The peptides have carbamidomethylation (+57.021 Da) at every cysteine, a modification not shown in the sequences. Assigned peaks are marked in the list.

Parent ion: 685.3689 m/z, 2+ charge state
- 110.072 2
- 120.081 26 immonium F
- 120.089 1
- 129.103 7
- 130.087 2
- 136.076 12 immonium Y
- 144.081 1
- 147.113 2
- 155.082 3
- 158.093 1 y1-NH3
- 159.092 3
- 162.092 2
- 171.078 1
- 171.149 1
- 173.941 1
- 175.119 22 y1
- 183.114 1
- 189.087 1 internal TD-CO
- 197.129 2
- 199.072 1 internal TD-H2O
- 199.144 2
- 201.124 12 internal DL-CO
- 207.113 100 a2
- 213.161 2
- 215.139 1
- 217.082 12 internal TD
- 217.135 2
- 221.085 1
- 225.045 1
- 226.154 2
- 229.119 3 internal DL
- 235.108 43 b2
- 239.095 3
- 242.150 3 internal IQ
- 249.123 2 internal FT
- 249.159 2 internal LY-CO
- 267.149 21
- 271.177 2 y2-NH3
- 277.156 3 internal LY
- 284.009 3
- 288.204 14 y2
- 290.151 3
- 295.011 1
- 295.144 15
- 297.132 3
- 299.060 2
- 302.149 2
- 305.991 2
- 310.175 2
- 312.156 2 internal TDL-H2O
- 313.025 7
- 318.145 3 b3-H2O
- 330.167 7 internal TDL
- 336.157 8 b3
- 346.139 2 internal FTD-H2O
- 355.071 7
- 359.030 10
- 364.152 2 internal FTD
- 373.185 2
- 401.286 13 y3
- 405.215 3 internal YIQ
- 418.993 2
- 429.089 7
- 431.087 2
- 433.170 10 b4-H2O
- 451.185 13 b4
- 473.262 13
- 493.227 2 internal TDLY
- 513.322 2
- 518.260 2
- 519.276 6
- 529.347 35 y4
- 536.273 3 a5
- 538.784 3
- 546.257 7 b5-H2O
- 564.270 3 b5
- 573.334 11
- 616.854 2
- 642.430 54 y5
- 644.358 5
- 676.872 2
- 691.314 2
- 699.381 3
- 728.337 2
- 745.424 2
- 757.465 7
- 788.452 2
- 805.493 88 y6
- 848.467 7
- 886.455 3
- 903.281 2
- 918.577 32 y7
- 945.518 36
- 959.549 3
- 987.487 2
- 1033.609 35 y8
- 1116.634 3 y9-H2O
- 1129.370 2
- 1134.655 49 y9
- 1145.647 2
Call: SFTDLYIQIIR selected as M+1 - highly likely
Modifications: none; Species: Homo sapiens; Neutral mass: 1368.723 Da (M+1 peak)

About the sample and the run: The origin of the sample is Homo sapiens. The peptides result from digestion with trypsin. Fragmentation was done with HCD.